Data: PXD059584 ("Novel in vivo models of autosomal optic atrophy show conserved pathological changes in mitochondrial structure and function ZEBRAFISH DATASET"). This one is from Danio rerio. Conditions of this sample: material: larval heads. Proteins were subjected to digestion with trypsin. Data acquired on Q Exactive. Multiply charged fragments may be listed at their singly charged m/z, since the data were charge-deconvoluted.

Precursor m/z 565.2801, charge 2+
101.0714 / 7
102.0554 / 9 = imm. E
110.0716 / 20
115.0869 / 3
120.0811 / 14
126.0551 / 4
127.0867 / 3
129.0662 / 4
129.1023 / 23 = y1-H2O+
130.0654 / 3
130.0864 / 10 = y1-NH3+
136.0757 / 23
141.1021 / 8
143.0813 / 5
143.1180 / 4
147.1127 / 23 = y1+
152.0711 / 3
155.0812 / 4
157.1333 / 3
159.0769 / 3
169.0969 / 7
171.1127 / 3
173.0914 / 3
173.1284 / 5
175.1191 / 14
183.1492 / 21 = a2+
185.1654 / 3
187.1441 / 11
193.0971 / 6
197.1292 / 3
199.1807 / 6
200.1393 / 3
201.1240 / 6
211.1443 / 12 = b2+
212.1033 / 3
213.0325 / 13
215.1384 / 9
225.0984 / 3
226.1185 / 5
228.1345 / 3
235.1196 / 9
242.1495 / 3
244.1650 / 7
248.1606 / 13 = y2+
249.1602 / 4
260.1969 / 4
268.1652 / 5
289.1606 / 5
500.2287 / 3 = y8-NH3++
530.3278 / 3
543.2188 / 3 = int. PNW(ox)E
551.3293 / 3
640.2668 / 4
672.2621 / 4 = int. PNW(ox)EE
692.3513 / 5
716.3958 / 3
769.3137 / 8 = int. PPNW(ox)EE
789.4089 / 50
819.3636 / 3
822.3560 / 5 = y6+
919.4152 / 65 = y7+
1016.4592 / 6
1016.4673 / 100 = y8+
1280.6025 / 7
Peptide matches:
1. IPPNW(ox)EETK (65%)